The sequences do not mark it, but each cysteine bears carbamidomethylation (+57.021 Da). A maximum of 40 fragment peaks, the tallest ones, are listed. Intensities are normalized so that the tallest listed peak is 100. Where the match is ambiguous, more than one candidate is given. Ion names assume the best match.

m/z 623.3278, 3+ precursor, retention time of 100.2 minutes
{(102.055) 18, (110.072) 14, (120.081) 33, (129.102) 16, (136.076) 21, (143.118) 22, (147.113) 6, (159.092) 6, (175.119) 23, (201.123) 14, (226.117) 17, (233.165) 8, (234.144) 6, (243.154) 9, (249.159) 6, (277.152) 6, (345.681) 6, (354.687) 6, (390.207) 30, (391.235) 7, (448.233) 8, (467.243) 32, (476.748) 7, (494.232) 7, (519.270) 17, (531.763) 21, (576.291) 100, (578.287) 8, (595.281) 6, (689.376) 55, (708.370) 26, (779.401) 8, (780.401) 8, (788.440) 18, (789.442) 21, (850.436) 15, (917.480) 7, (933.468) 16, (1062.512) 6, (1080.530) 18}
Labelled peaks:
102.055  immonium E
110.072  immonium H
175.119  y1
345.681  b6-H2O++
354.687  b6++
390.207  b7++
448.233  y3
467.243  b9-H2O++
494.232  b4
519.270  y4
531.763  b10-H2O++
576.291  y5
595.281  b5
689.376  y6
708.370  b6
779.401  b7
788.440  y7
850.436  b8
917.480  y8
933.468  b9-H2O
1062.512  b10-H2O
1080.530  b10
ID: HENITIAATEVIGAICR, probability 99%
Chemical formula: C79H134N24O26S
Theoretical neutral mass: 1866.9622 Da
Matched intensity: 67%
Cleavages seen: 12 of 16
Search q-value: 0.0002
Source protein: Small subunit processome component 20 homolog (Utp20, Q5XG71)
Location: 1628-1644
Neutral mass: 1866.962 Da

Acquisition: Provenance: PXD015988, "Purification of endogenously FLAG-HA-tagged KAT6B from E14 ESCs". The analysed material came from Mus musculus. The sample: strain: E14 embryonic stem cells; material: nuclear extract; genotype: endogenous N-terminal FLAG-HA-tagged Kat6b; treatment: FLAG affinity purification, bait KAT6B; extract: anti-FLAG pull-down eluate, in-gel trypsin digest. Proteolysis was carried out with trypsin. Instrument used: Orbitrap Fusion Lumos. Fragmentation used: HCD.